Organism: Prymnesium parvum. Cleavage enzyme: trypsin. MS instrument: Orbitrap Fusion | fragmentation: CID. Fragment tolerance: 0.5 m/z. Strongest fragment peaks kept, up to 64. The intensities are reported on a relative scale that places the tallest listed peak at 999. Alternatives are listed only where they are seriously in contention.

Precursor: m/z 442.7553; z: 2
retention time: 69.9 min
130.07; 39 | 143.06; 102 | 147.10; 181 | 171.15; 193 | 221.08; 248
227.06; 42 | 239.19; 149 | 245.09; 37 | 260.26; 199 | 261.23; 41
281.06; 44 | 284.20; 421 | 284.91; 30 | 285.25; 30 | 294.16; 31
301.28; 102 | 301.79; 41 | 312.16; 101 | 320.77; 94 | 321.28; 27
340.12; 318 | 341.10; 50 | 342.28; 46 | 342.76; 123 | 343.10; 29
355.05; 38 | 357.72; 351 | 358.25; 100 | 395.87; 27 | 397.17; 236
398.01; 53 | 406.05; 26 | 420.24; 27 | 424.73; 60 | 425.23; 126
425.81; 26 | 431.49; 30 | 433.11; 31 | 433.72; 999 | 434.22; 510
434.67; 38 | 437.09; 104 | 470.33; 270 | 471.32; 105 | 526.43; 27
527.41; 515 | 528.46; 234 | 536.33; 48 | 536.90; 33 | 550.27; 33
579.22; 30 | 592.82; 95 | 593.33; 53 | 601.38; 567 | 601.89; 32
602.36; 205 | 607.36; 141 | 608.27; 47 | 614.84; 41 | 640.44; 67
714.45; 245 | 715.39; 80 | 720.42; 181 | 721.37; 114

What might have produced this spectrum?
1) EDLGPLLK (very high)

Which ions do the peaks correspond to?
147.10: y1
260.26: y2
470.33: y4
527.41: y5
640.44: y6
320.77: y6^2
245.09: b2
358.25: b3
130.07: y1-NH3
227.06: b2-H2O
340.12: b3-H2O
397.17: b4-H2O
607.36: b6-H2O
720.42: b7-H2O
433.72: p-H2O^2
398.01: b4-H2O isotope
471.32: y4 isotope
528.46: y5 isotope
608.27: b6-H2O isotope

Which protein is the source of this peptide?
Transmembrane 9 superfamily member (AB1Y20_016672, A0AB34IC19), residues 55 to 62.

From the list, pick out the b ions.
b2 and b3.